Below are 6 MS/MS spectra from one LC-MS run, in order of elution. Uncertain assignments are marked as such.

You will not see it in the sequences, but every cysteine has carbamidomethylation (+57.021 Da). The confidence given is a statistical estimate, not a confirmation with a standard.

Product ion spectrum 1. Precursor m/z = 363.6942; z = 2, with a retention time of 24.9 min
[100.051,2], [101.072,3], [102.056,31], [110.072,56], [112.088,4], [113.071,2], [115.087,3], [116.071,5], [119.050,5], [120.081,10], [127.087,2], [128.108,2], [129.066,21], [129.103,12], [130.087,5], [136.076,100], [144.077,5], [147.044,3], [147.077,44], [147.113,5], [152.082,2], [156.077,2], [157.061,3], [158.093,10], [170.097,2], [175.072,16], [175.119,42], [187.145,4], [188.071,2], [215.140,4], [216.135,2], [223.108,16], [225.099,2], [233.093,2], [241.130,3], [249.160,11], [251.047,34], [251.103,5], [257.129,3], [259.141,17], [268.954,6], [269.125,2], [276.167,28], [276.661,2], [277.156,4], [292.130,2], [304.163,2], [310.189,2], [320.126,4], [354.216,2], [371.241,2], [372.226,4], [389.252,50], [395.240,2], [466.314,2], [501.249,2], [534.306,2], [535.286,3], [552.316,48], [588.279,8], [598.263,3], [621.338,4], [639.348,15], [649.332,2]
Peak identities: none
Peptide: no peptide assigned

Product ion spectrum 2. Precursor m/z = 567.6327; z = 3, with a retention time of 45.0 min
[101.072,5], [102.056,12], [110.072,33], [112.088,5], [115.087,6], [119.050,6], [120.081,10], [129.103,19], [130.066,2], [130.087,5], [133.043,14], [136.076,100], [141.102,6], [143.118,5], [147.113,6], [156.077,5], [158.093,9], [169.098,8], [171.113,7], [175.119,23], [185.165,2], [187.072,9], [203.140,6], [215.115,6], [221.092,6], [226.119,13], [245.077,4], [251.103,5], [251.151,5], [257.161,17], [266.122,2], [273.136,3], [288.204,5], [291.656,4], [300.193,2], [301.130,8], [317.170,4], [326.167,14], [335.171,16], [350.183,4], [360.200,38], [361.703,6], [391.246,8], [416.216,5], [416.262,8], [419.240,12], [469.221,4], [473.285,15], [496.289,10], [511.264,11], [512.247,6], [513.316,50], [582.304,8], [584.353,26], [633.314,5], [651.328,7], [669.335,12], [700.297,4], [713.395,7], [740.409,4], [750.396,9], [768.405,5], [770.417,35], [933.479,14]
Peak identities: 175.119 -> y1 +R | 288.204 -> y2 +I | 416.262 -> y3 +Q | 513.316 -> y4 +P | 257.161 -> y4(2+) | 584.353 -> y5 +A | 713.395 -> y6 +E | 770.417 -> y7 +G | 933.479 -> y8 +Y | 169.098 -> b2 +PA | 419.240 -> b4 +IH | 582.304 -> b5 +Y | 291.656 -> b5(2+) | 669.335 -> b6 +S | 335.171 -> b6(2+) | 768.405 -> b7 +V | 158.093 -> y1-17 | 496.289 -> y4-17 | 633.314 -> y11-17(2+) | 651.328 -> b6-18 | 326.167 -> b6-18(2+) | 750.396 -> b7-18 | 141.102 -> a2 | 391.246 -> a4 | 740.409 -> a7 | 187.072 -> int GE | 221.092 -> int YG | 226.119 -> int PQ | 251.103 -> int YS | 251.151 -> int IH | 273.136 -> int HY-28 | 301.130 -> int HY | 101.072 -> imm. Q | 102.056 -> imm. E | 110.072 -> imm. H | 112.088 -> imm. R-17 | 136.076 -> imm. Y
Peptide: PAIHYSVYGEAPQIR
Estimated confidence: 0.90
Next best: none close
Mods: none | Matched intensity: 72% | Cleavages seen: 12 of 14 | Stretches of unproven order: P1-A2, I3-H4

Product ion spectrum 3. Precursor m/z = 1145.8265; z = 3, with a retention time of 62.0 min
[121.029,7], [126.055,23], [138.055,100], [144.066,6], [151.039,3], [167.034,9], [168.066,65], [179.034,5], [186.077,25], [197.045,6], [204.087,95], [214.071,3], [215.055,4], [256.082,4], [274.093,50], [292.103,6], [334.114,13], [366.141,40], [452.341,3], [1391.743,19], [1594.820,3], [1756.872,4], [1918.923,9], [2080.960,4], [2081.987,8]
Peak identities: none
Peptide: none found

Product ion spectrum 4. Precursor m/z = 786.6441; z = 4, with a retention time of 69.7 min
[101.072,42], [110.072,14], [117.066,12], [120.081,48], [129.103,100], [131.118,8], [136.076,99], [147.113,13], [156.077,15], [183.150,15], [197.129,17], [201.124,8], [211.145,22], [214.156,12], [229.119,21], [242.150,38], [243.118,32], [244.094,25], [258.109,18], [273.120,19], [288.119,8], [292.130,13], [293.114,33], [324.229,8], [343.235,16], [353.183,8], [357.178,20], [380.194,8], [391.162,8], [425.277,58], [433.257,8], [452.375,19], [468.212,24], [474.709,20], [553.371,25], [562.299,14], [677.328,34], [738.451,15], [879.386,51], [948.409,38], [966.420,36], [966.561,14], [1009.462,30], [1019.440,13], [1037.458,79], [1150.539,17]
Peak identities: none
Peptide: unassigned

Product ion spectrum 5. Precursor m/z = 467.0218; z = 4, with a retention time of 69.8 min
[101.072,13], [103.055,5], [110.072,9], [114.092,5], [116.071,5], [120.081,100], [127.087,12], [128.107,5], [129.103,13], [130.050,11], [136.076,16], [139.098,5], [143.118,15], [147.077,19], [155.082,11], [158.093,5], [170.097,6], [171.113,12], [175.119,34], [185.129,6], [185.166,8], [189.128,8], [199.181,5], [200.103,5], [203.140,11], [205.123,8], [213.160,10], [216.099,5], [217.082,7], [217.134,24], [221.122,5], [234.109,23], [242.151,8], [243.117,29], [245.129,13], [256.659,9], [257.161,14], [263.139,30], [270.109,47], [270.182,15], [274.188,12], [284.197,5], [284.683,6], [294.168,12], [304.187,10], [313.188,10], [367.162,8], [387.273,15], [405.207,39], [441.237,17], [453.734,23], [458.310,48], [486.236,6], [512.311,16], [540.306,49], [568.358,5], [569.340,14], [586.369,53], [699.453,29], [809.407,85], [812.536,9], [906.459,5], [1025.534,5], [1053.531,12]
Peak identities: 175.119 -> y1 +R | 274.188 -> y2 +V | 387.273 -> y3 +L | 458.310 -> y4 +A | 586.369 -> y5 +Q | 699.453 -> y6 +L | 812.536 -> y7 +L | 294.168 -> b2 +RH | 441.237 -> b3 +F | 221.122 -> b3(2+) | 540.306 -> b4 +V | 809.407 -> b7 +PGD | 405.207 -> b7(2+) | 906.459 -> b8 +P | 453.734 -> b8(2+) | 1053.531 -> b9 +F | 158.093 -> y1-17 | 257.161 -> y2-17 | 569.340 -> y5-17 | 512.311 -> a4 | 1025.534 -> a9 | 127.087 -> int PG-28 | 155.082 -> int PG | 185.129 -> int AL | 185.166 -> int LV-28 | 200.103 -> int QA | 213.160 -> int LV | 217.134 -> int PF-28 | 242.151 -> int LQ | 245.129 -> int PF | 270.109 -> int PGD | 284.197 -> int ALV | 313.188 -> int LQA | 367.162 -> int PGDP | 101.072 -> imm. Q | 110.072 -> imm. H | 120.081 -> imm. F
Peptide: RHFVPGDPFLLQALVR
Estimated confidence: 0.99
Next best: none close
Mods: none | Matched intensity: 73% | Cleavages seen: 12 of 15 | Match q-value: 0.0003 | Stretches of unproven order: R1-H2, P5-D7

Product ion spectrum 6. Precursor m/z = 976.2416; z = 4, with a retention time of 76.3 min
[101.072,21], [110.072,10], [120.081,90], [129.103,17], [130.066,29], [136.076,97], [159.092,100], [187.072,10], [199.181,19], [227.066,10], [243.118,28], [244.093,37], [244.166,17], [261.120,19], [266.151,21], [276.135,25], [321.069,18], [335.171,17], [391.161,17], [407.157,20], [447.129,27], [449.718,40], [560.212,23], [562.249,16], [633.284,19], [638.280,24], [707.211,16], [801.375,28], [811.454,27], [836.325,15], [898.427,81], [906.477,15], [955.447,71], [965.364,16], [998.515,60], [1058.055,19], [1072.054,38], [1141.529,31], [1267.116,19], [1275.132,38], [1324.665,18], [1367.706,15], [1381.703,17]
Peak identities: 562.249 -> y5 | 633.284 -> y6 +A | 801.375 -> y8 +PA | 898.427 -> y9 +P | 449.718 -> y9(2+) | 955.447 -> y10 +G | 1141.529 -> y11 +W | 998.515 -> b19(2+) | 1072.054 -> b20(2+) +F | 1275.132 -> b23(2+) +YQD | 1324.665 -> b24(2+) +V | 129.103 -> y1-18 | 199.181 -> a2 | 187.072 -> int AD | 244.093 -> int QD | 266.151 -> int PPA | 276.135 -> int QF | 407.157 -> int YQD | 101.072 -> imm. Q | 110.072 -> imm. H | 120.081 -> imm. F | 136.076 -> imm. Y | 159.092 -> imm. W
Peptide: LLLQDTDRFSSHVGGALGQFYQDVLWGPPAAADDNK
Estimated confidence: 0.90
Next best: none close
Mods: none | Matched intensity: 70% | Cleavages seen: 10 of 35 | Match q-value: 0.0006 | Stretches of unproven order: L1-Q19, Y21-D23, P29-A30, A32-K36

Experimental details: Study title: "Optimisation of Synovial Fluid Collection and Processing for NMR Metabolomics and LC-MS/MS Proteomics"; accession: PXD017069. Derived from Equus caballus. Recorded for this sample: material: synovial fluid; digestion: Lys-C then trypsin. Enzyme: trypsin. Spectra were acquired on Q Exactive.